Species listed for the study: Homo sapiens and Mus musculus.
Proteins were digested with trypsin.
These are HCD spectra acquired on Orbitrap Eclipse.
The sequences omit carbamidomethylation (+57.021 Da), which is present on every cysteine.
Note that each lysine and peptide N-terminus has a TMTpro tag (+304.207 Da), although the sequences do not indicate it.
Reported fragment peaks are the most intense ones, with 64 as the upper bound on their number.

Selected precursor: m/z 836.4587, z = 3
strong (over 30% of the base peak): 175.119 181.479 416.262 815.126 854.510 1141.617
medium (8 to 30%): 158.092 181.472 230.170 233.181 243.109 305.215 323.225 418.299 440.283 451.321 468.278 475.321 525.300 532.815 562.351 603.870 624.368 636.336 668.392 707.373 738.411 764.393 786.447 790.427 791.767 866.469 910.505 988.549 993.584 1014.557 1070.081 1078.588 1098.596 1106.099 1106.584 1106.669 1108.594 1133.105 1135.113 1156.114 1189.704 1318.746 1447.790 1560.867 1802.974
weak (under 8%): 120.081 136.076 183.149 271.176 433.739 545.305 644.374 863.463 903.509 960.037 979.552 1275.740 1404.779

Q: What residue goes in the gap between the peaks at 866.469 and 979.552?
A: A difference of 113.083 is observed; it matches leucine or isoleucine (L/I), residue mass 113.084.

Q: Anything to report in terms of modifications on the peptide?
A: Yes, specifically oxidation on M9.

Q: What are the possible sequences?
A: YGVNQLEEM[Oxidation]LRPLVEAGLR
Est. probability: 0.99
Could also be: none

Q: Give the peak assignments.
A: 136.08 is imm. Y, 158.09 is y1-NH3, 175.12 is y1, 271.18 is y2-NH3, 305.22 is whole tag, 416.26 is y4, 440.28 is a1, 468.28 is b1, 525.30 is b2, 545.31 is y5, 562.35 is y10 2+, 624.37 is b3, 644.37 is y6, 738.41 is b4, 815.13 is parent-CH4SO 3+, 854.51 is y8, 866.47 is b5, 979.55 is b6, 993.58 is y9-NH3, 1106.67 is y10-NH3, 1108.59 is b7

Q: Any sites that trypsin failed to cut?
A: No missed cleavages.

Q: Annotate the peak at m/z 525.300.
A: You are looking at b2 at m/z 525.300, which corresponds to the first 2 residues (YG), charge 1+.